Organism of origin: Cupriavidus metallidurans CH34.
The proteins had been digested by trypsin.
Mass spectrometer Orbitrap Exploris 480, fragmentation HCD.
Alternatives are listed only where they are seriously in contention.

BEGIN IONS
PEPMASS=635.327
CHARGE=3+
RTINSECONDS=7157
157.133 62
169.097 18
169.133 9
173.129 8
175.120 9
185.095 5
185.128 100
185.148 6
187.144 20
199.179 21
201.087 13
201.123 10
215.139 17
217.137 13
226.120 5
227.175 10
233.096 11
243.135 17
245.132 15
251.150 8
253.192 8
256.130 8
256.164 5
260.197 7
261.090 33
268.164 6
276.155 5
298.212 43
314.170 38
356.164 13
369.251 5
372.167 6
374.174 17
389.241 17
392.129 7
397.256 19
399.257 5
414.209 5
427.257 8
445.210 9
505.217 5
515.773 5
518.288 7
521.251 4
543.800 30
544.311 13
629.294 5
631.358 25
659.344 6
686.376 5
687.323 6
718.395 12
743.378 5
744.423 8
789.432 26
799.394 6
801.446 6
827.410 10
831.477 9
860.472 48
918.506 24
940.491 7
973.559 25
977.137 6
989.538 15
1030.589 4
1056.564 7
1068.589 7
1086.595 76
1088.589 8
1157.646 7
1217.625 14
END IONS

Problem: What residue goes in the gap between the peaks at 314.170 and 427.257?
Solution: The gap comes to 113.087. The residue that fits is leucine or isoleucine (L/I), residue mass 113.084.

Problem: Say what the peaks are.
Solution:
* 260.197 = y2+ +LK
* 397.256 = y3+ +H
* 631.358 = y5+ +SF
* 831.477 = y7+ +SL
* 918.506 = y8+ +S
* 989.538 = y9+ +A
* 1086.595 = y10+ +P
* 543.800 = y10++
* 1217.625 = y11+ +M
* 185.128 = b2+ +IA
* 314.170 = b3+ +E
* 427.257 = b4+ +L
* 1068.589 = y10-H2O+
* 157.133 = a2+
* 169.097 = internal PA
* 173.129 = internal SL-CO
* 201.087 = internal AE
* 201.123 = internal SL
* 215.139 = internal EL-CO
* 217.137 = internal LM-CO
* 233.096 = internal ME-CO
* 243.135 = internal EL
* 245.132 = internal LM
* 251.150 = internal HL
* 256.130 = internal PAS
* 261.090 = internal ME
* 356.164 = internal ELM-H2O
* 372.167 = internal SFH
* 374.174 = internal ELM
* 392.129 = internal MEM
* 445.210 = internal AELM
* 505.217 = internal LMEM

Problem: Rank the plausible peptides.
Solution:
#1 IAELMEMPASSLSFHLK, probability 99%
Probable second peptide in the scan: LALLAASLELEK [z=2] - y2+ 276.155, b3+ 298.212, y3+ 389.241, y6+ 718.395, y7+ 789.432, y8+ 860.472, y9+ 973.559